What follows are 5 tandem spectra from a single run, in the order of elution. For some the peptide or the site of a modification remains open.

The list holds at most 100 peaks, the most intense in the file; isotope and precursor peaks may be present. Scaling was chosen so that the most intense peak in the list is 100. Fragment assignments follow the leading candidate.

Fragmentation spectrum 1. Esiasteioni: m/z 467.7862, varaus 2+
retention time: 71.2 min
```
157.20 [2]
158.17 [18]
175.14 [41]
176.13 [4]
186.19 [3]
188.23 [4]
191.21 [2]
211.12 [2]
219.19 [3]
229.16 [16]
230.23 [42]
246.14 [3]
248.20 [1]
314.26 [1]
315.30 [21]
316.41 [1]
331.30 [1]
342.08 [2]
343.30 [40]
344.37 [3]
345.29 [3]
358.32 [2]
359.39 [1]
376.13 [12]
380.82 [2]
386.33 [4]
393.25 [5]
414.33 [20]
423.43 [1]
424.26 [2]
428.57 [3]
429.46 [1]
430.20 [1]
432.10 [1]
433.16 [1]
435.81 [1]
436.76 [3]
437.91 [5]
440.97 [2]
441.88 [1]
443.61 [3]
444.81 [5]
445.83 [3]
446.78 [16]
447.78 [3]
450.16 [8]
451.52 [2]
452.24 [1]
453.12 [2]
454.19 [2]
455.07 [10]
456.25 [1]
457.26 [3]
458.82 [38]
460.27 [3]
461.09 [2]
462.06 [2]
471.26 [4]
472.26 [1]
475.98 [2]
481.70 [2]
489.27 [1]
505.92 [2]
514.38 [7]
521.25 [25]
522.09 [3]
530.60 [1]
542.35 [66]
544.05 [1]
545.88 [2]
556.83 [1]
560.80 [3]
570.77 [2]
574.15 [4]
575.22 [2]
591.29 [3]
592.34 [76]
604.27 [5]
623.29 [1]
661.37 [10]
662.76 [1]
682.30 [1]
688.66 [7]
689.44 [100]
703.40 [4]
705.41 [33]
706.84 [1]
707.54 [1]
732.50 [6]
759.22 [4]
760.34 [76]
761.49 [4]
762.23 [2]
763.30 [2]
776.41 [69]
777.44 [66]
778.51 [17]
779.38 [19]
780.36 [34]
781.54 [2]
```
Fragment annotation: 175.14 y(1) | 246.14 y(2) | 393.25 y(3) | 521.25 y(5) | 592.34 y(6) | 343.30 b(1) | 414.33 b(2) | 471.26 b(3) | 542.35 b(4) | 689.44 b(5) | 760.34 b(6) | 158.17 y(1)-NH3 | 229.16 y(2)-NH3 | 376.13 y(3)-NH3 | 315.30 a(1) | 386.33 a(2) | 514.38 a(4) | 732.50 a(6) | 458.82 parent-H2O++ | 472.26 b(3) M+1 | 522.09 y(5) M+1 | 761.49 b(6) M+1
Top hit: [TMT6plex]-LAGAFAR (85%) / anything else (15%)
Mods: a TMT 6/10/11-plex tag on the N-terminus | Chemical formula: C40[13C]4H72N11[15N]O10 | Bonds covered: 6 of 6 | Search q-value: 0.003 | Neutral mass: 933.558 Da | Stretches of unproven order: none

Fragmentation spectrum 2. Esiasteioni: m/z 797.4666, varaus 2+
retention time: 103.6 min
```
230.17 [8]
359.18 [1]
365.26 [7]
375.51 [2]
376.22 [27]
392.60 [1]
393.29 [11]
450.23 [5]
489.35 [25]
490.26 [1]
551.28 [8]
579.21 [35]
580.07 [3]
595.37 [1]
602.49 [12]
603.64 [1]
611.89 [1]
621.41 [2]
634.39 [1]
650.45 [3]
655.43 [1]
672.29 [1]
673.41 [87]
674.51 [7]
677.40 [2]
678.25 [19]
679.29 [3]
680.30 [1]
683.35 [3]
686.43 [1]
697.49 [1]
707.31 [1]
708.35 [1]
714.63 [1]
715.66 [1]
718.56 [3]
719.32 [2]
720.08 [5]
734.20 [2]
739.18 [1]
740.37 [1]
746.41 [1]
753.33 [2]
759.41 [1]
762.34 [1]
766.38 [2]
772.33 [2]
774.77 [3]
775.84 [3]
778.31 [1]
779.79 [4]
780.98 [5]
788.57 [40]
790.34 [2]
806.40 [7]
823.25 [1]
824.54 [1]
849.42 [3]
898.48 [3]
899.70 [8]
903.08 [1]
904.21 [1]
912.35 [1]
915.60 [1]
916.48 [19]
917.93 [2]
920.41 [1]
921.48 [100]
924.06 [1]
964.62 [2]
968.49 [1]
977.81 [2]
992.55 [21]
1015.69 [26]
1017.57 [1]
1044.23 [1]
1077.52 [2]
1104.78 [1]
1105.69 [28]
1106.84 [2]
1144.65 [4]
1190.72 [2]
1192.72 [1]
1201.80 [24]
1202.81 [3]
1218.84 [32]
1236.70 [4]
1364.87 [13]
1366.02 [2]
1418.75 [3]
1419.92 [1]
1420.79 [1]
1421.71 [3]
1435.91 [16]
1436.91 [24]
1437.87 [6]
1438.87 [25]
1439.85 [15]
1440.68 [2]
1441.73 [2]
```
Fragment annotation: none
Top hit: not identified
Neutral mass: 1592.919 Da

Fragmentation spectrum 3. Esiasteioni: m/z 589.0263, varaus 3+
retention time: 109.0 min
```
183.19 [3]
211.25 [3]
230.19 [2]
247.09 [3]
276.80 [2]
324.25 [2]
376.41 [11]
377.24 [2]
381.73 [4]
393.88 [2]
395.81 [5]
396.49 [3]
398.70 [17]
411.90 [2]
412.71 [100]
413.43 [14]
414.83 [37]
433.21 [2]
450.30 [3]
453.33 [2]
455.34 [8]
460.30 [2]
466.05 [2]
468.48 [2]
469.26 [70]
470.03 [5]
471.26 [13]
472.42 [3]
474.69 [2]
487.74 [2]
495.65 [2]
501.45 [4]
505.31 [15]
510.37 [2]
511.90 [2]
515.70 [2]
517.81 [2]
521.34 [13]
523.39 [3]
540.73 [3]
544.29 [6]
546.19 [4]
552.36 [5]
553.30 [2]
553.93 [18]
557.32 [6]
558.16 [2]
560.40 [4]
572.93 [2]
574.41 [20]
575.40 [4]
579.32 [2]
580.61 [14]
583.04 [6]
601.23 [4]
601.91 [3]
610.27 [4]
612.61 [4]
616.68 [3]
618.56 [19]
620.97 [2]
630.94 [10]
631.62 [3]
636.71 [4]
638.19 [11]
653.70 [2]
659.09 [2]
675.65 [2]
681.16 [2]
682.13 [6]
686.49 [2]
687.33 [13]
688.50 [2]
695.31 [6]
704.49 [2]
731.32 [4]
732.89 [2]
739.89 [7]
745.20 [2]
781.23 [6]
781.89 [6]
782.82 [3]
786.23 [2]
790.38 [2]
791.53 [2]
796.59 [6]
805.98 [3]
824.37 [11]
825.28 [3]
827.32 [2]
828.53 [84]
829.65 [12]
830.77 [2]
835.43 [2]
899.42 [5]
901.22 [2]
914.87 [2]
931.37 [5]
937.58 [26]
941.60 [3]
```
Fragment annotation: 376.41 y(1) | 505.31 y(2) | 618.56 y(3) | 828.53 y(5) | 414.83 y(5)++ | 941.60 y(6) | 471.26 y(6)++ | 687.33 b(5) | 824.37 b(6) | 412.71 b(6)++ | 937.58 b(7) | 469.26 b(7)++ | 574.41 b(9)++ | 630.94 b(10)++ | 377.24 y(1) M+1 | 688.50 b(5) M+1 | 825.28 b(6) M+1 | 829.65 y(5) M+1
Top hit: [TMT6plex]-DLTGAHLPLLEK[TMT6plex] (95%)
Mods: a TMT 6/10/11-plex tag on the N-terminus and a TMT 6/10/11-plex tag on K12 | Chemical formula: C75[13C]8H139N17[15N]2O22 | Bonds covered: 6 of 11 | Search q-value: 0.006 | Neutral mass: 1764.057 Da | Stretches of unproven order: D1-A5, P8-L9

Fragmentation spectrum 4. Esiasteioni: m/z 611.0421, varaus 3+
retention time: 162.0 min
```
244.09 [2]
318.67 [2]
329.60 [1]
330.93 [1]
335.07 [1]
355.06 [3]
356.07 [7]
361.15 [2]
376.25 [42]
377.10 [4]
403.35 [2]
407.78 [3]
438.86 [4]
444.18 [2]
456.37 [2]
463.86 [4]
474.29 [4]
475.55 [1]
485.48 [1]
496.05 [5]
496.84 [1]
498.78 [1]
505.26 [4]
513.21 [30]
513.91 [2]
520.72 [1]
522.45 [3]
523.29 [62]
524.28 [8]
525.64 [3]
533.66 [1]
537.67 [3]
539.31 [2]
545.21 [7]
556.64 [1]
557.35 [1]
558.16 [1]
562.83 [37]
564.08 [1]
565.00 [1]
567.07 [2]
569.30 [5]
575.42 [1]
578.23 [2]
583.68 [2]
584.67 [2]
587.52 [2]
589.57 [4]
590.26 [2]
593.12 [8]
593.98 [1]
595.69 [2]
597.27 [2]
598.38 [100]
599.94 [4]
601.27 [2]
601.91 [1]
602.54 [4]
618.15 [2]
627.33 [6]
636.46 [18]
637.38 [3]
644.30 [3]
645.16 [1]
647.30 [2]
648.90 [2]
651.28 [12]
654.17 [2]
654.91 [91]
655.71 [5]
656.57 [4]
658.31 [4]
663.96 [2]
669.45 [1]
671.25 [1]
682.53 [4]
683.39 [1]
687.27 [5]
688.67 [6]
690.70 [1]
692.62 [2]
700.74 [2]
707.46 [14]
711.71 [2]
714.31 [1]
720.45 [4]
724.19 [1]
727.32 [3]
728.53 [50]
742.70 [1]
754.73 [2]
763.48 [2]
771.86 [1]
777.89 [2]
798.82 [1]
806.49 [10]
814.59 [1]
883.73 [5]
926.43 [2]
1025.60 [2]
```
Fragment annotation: 376.25 y(1) | 523.29 y(2) | 636.46 y(3) | 707.46 y(4) | 806.49 y(5) | 926.43 b(7) | 463.86 b(7)++ | 513.21 b(8)++ | 562.83 b(9)++ | 598.38 b(10)++ | 654.91 b(11)++ | 728.53 b(12)++ | 377.10 y(1) M+1 | 524.28 y(2) M+1 | 637.38 y(3) M+1
Top hit: [TMT6plex]-APSVVDQVVALFK[TMT6plex] (99%)
Mods: a TMT 6/10/11-plex tag on the N-terminus and a TMT 6/10/11-plex tag on K13 | Chemical formula: C80[13C]8H145N17[15N]2O22 | Bonds covered: 6 of 12 | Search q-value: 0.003 | Neutral mass: 1830.104 Da | Stretches of unproven order: A1-Q7

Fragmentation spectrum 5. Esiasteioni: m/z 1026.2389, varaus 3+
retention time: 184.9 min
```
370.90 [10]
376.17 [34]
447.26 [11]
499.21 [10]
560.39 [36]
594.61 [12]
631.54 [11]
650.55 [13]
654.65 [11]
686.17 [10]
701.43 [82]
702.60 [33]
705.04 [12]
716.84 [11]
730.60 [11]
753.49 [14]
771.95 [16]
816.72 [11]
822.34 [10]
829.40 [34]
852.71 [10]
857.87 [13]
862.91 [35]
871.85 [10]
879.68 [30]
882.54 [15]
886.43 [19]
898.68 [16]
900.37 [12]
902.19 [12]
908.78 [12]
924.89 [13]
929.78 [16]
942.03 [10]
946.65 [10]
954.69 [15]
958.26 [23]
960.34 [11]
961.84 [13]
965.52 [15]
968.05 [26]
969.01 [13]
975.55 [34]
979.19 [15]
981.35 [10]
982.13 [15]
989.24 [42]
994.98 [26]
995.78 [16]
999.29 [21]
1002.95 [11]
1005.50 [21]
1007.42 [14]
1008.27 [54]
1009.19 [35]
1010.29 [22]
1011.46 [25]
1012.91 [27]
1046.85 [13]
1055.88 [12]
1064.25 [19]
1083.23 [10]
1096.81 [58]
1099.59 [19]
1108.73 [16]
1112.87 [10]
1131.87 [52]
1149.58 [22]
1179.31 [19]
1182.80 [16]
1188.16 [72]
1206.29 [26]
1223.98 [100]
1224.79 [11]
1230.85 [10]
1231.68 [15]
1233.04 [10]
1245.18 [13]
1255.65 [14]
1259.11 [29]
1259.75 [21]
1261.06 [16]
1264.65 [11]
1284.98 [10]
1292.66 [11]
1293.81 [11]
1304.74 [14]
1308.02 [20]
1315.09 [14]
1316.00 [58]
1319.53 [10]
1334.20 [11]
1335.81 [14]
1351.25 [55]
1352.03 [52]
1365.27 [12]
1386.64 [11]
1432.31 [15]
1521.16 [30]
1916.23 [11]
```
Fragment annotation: 376.17 y(1) | 447.26 y(2) | 560.39 y(3) | 631.54 y(4) | 1231.68 y(21)++ | 771.95 b(12)++ | 900.37 b(15)++ | 982.13 b(16)++ | 1046.85 b(17)++ | 1131.87 b(19)++ | 1188.16 b(20)++ | 1223.98 b(21)++ | 1259.11 b(22)++ | 1316.00 b(23)++ | 1351.25 b(24)++ | 879.68 y(15)-H2O++ | 862.91 b(14)-H2O++ | 1179.31 b(20)-H2O++
Top hit: [TMT6plex]-DGLTVM[Oxidation]QPLTQLAEGYEVALAAIAK[TMT6plex] (90%)
Mods: a TMT 6/10/11-plex tag on the N-terminus, oxidation on M6 and a TMT 6/10/11-plex tag on K25 | Chemical formula: C132[13C]8H232N30[15N]2O42S | Bonds covered: 11 of 24 | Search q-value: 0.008 | Neutral mass: 3075.695 Da | Stretches of unproven order: D1-T4, V5-L12, A13-G15, V18-A19

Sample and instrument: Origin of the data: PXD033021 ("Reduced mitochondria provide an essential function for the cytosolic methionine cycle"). Sample organism: Paratrimastix pyriformis. The sample: material: cells; tmt channels: differential centrifugation subcellular fractions (LOPIT). Proteins were proteolysed with trypsin. Spectra from Orbitrap Fusion, fragmentation method CID. Fragments were measured at unit resolution, so match them within 0.5 m/z.